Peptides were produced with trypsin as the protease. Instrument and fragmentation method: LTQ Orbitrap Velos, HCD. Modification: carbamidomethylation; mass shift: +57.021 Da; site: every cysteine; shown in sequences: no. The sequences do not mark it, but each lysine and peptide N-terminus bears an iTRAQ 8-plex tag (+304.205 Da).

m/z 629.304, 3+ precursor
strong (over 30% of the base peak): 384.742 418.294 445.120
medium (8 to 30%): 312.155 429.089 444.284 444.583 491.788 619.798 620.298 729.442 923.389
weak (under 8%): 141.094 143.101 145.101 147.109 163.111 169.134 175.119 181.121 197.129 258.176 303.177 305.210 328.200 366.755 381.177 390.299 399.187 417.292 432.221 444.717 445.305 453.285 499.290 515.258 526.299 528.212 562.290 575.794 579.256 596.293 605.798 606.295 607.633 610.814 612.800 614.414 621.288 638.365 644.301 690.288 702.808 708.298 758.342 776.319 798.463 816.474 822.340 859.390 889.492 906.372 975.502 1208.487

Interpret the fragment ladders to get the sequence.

Precursor m/z 629.304, charge 3+, neutral mass 1884.890 Da.

y series, read from the C-terminus, starting from water plus a proton (19.018):
y1 175.119: +156.101 = R
y2 303.177: +128.058 = Q
y3 432.221: +129.044 = E
y4 579.256: +147.035 = M(+15.99)
y5 708.298: +129.042 = E
y6 822.340: +114.042 = N
y7 923.389: +101.049 = T
Remainder from the last y ion to MH+: 962.51 = residues left unassigned

b series, N-terminal end first, starting from the mass of a proton (1.007):
b1 418.294: +417.287 = L/I with the terminal +304.21
b3 614.414: +196.120 = maybe P + V; order not shown
b4 729.442: +115.028 = D
b5 816.474: +87.032 = S

The complement of y 923.389 lies 147.04 from b 816.474: M(+15.99)

Combined: L[gap 196.120]DSM(ox)TNEM(ox)EQR. These steps give only the mass of each gap. L is written for L/I.

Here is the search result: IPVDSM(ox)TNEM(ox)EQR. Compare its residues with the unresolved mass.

PV weighs 196.121, for the gap of 196.120.
Calculated mass 1884.886 Da; observed 1884.890 Da.

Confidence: 0.99
Identified fragments: 175.12 y1; 303.18 y2; 432.22 y3; 579.26 y4; 708.30 y5; 822.34 y6; 923.39 y7; 418.29 b1; 614.41 b3; 729.44 b4; 816.47 b5; 515.26 y4-CH4SO; 644.30 y5-CH4SO; 690.29 y5-H2O; 758.34 y6-CH4SO; 859.39 y7-CH4SO; 906.37 y7-NH3; 1208.49 y10-CH4SO; 798.46 b5-H2O; 390.30 a1; 312.16 int PVD; 399.19 int PVDS; 305.21 tag ion